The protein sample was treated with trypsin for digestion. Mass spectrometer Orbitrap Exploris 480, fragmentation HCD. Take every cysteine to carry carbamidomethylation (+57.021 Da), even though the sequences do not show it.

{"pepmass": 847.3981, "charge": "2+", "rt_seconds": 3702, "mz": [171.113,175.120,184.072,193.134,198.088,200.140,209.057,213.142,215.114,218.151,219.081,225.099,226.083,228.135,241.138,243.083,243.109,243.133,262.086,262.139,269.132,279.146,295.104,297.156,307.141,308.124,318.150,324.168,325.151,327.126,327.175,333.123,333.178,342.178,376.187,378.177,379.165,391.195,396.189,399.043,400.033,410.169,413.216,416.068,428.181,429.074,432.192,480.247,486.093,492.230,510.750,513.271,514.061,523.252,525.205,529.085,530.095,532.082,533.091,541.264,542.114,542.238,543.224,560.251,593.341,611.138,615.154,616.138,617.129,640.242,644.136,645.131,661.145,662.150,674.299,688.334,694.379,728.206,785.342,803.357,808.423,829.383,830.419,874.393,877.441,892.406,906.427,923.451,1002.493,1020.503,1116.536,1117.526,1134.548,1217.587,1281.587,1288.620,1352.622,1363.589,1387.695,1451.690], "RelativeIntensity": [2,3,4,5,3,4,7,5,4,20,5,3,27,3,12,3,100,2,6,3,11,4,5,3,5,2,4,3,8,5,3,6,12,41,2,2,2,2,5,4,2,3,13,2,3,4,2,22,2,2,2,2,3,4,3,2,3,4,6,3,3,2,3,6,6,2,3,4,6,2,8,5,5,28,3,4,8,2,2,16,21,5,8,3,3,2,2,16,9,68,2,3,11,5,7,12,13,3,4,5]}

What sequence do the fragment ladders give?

The precursor's neutral mass is 1692.782 Da, given m/z 847.3981 and charge 2+.

y ladder (C-terminus first), start = water + proton (19.018):
y2 218.151: +199.133 = a gap (could be A + K, in either order)
y3 333.178: +115.027 = D
y4 480.247: +147.069 = F
y6 694.379: +214.132 = a gap (could be L/I + T, in either order)
y7 808.423: +114.044 = N
y8 923.451: +115.028 = a gap consistent with D
y9 1020.503: +97.052 = P
y10 1134.548: +114.045 = N
y11 1281.587: +147.039 = M(+15.99)
y12 1352.622: +71.035 = A
y13 1451.690: +99.068 = V
Last y ion to whole peptide (MH+): 242.10 = a gap (could be N + Q, in either order)

Stepping through the b ions from the N-terminus, beginning from a proton (1.007):
b2 243.109: +242.102 = a gap (could be N + Q, in either order)
b3 342.178: +99.069 = V
b4 413.216: +71.038 = A
b5 560.251: +147.035 = M(+15.99)
b6 674.299: +114.048 = N

From these steps alone: (242.102 Da)VAM(+15.99)NP(115.028 Da)N(214.132 Da)FD(199.133 Da).

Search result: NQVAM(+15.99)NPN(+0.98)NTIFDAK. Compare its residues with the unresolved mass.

NQ accounts for the 242.102 gap (calc. 242.102).
N(+0.98) accounts for the 115.028 gap (calc. 115.027).
TI accounts for the 214.132 gap (calc. 214.132).
AK accounts for the 199.133 gap (calc. 199.132).
Its calculated mass is 1692.778 Da, and the precursor gives 1692.782.

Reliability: 95%
Assignments: b2 243.109, y9 1020.503, b3 342.178, b2-NH3 226.083, y4 480.247, y7 808.423, y2 218.151, y8 923.451, y12 1352.622, b4 413.216, y3 333.178, y12-CH4SO 1288.620, y10 1134.548, y9-H2O 1002.493, b3-NH3 325.151, y6 694.379, y11 1281.587, b5 560.251, internal-AM(+15.99)N 333.123, internal-M(+15.99)N 262.086, b4-NH3 396.189, y13 1451.690, internal-AM(+15.99) 219.081, y11-CH4SO 1217.587, y2-H2O 200.140, a2 215.114, internal-PN(+0.98)NTIF 688.334, y13-CH4SO 1387.695, internal-VAM(+15.99) 318.150, y10-NH3 1117.526, b5-NH3 543.224, internal-PN(+0.98)NTI 541.264, b6 674.299, internal-PN(+0.98)NT 428.181, b3-H2O 324.168, internal-QV 228.135, b2-H2O 225.099, y10-H2O 1116.536, internal-VAM(+15.99)N 432.192, y9++ 510.750, y8-NH3 906.427, internal-IFD 376.187, b5-H2O 542.238, internal-VA 171.113